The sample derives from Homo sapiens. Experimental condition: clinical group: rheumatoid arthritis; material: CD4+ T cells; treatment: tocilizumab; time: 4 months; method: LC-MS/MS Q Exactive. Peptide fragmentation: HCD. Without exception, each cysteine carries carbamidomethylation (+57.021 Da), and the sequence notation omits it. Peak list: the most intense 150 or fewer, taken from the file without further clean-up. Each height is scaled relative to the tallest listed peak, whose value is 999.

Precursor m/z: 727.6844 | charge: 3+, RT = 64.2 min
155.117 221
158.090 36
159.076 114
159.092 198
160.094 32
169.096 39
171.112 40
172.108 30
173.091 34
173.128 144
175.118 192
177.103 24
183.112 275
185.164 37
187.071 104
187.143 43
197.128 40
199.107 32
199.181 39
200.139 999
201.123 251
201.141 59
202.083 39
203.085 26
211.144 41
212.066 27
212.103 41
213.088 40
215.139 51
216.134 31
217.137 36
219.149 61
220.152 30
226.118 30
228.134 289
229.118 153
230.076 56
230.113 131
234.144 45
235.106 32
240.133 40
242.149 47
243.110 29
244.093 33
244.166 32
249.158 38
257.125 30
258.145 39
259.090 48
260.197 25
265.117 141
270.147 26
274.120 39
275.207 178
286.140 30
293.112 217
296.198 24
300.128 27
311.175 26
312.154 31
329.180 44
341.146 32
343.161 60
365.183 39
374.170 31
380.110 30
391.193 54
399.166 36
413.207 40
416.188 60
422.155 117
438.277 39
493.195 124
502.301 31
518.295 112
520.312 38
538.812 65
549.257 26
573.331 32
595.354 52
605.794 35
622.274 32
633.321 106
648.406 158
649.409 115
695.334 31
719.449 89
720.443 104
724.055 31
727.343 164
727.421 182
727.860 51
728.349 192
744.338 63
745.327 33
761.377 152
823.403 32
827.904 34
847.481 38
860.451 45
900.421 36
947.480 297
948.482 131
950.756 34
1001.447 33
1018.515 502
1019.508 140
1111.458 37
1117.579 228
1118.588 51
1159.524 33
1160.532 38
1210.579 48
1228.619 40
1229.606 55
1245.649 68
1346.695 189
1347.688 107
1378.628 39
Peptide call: NLYEEWTQVASVQDQDKK, probability 99%
Modified residues: none; Elemental formula: C95H145N25O34; Share of listed intensity explained: 49%; Observed mass: 2180.031 Da; Order taken from the database: N1-L2, E4-W6, Q15-D16
Explained peaks: {"159.076": "internal-AS", "159.092": "imm. W", "160.094": "imm. W M+1", "171.112": "internal-VA", "200.139": "a2+", "201.141": "a2+ M+1", "212.103": "internal-TQ-H2O", "228.134": "b2+", "230.113": "internal-TQ", "240.133": "internal-VAS-H2O", "244.093": "internal-QD", "258.145": "internal-VAS", "265.117": "internal-YE-CO", "275.207": "y2+", "293.112": "internal-YE", "329.180": "internal-TQV", "343.161": "internal-VQD", "374.170": "b3-NH3+", "391.193": "b3+", "422.155": "internal-YEE", "518.295": "y4+", "633.321": "y5+", "744.338": "y6-NH3+", "761.377": "y6+", "860.451": "y7+", "947.480": "y8+", "948.482": "y8+ M+1", "1018.515": "y9+", "1117.579": "y10+", "1118.588": "y10+ M+1", "1228.619": "y11-NH3+", "1245.649": "y11+", "1346.695": "y12+", "1347.688": "y12+ M+1"}